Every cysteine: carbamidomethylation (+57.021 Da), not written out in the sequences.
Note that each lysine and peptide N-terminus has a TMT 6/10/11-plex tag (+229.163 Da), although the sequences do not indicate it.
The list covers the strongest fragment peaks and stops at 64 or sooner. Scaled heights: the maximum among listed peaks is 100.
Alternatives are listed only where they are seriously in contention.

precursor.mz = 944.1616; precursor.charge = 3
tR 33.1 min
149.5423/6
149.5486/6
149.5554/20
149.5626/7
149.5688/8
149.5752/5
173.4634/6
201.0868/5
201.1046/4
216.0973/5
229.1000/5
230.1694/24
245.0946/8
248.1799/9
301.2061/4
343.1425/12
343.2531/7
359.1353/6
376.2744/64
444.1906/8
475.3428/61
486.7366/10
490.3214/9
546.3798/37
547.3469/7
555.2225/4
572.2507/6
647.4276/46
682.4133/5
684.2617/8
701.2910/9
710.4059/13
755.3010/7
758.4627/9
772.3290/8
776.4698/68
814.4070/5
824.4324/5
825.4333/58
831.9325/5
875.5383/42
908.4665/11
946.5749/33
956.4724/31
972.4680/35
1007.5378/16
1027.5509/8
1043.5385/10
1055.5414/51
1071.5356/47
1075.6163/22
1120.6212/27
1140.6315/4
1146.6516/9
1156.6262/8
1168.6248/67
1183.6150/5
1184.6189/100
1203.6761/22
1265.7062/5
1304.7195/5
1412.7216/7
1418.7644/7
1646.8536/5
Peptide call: LFGYDM[Oxidation]VLPMNTGAEAVETAVK - fairly confident, 85%; or LFGYDMVLPM[Oxidation]NTGAEAVETAVK - doubtful, 15%
The peaks do not settle the modification site.
Modified residues: oxidation on M6 | Elemental formula: C121[13C]8H206N26[15N]2O38S2 | Monoisotopic mass: 2829.4698 Da | Explained intensity: 73% | Bond coverage: 20 of 21 | From protein: Ornithine aminotransferase (CTHT_0070940, G0SFI4) | Species: Chaetomium thermophilum | Neutral mass: 2829.463 Da
What each peak is (top candidate): 1184.6189 (b8) | 776.4698 (y5) | 376.2744 (y1) | 475.3428 (y2) | 825.4333 (b5) | 1071.5356 (b7) | 647.4276 (y4) | 875.5383 (y6) | 546.3798 (y3) | 972.4680 (b6) | 946.5749 (y7) | 1120.6212 (b8-CH4SO) | 230.1694 (cleaved tag) | 1203.6761 (y10) | 1075.6163 (y8) | 1007.5378 (b7-CH4SO) | 710.4059 (b4) | 343.1425 (internal PMN) | 908.4665 (b6-CH4SO) | 1043.5385 (a7) | 1146.6516 (y9) | 758.4627 (y5-H2O) | 490.3214 (b2) | 1156.6262 (a8) | 444.1906 (internal PMNT) | 1412.7216 (b10) | 343.2531 (b1) | 1418.7644 (y12) | 547.3469 (b3) | 572.2507 (internal PMNTGA) | 1304.7195 (y11) | 229.1000 (internal PM) | 216.0973 (internal NT) | 1646.8536 (y14) | 682.4133 (a4) | 201.0868 (internal AE) | 201.1046 (internal PM-CO)

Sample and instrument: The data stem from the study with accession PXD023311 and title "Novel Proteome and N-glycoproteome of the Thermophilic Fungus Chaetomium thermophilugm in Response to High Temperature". Material from Thermochaetoides thermophila was analysed. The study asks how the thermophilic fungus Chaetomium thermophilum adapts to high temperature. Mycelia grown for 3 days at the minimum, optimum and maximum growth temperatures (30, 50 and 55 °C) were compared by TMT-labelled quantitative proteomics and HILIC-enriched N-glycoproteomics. Conditions of this sample: strain: CGMCC 3.17990; material: mycelium; medium: CCM medium; time: 3 days growth; temperature: 30, 50 and 55 °C mixed in one TMT set; fraction: 5. The peptides result from digestion with trypsin. Spectra were acquired by HCD fragmentation; the instrument was Q Exactive Plus.